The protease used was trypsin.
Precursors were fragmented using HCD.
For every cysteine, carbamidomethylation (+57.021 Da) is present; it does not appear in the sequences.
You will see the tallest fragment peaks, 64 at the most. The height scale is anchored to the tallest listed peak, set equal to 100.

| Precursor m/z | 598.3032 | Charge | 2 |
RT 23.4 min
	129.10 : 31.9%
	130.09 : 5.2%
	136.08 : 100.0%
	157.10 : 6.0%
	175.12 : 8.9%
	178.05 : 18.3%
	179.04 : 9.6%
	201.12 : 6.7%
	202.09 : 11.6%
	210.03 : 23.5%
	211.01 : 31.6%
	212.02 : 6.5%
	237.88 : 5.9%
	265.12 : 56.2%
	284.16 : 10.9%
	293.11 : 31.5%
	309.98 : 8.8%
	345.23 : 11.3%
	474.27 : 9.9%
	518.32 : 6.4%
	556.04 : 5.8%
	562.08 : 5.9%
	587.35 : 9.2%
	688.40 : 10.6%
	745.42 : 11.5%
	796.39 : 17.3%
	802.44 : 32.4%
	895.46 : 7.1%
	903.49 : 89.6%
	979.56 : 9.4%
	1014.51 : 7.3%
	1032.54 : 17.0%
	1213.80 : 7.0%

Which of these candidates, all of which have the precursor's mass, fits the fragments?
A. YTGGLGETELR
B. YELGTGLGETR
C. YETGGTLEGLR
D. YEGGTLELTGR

C
b and y ions matched in the spectrum: 3 for A, 4 for B, 10 for C and 5 for D.

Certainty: 99%
Matched peaks: {"y1": 175.12, "y3": 345.23, "y4": 474.27, "y5": 587.35, "y6": 688.40, "y7": 745.42, "y8": 802.44, "y9": 903.49, "y10": 1032.54, "b2": 293.11, "a2": 265.12, "imm. Y": 136.08}